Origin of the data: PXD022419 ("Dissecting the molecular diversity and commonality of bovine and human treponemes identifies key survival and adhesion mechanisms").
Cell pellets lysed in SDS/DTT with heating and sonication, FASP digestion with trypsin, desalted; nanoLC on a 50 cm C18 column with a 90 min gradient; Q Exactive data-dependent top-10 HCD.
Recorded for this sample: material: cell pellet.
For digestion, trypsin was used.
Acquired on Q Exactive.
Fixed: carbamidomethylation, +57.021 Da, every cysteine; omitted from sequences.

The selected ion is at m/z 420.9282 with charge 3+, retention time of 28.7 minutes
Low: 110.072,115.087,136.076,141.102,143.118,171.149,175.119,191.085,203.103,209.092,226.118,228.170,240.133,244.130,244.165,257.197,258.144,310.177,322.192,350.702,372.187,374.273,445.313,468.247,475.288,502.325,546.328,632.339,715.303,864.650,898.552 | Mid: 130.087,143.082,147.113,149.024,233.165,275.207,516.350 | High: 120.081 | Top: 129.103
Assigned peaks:
* 120.081 = immonium F
* 129.103 = y1-H2O
* 130.087 = y1-NH3
* 147.113 = y1
* 233.165 = a2
* 257.197 = y2-H2O
* 275.207 = y2
* 372.187 = int(KEN)
* 374.273 = y3
* 445.313 = y4
* 516.350 = y5
* 632.339 = b5
Peptide call: FIKENLAAVKK
Posterior probability: 99%
Could also be: nothing close
Modifications: none
Error: +2.1 ppm
Backbone bonds with an ion: 6 of 10
Observed mass: 1259.763 Da
Order not shown by the fragments: F1-N5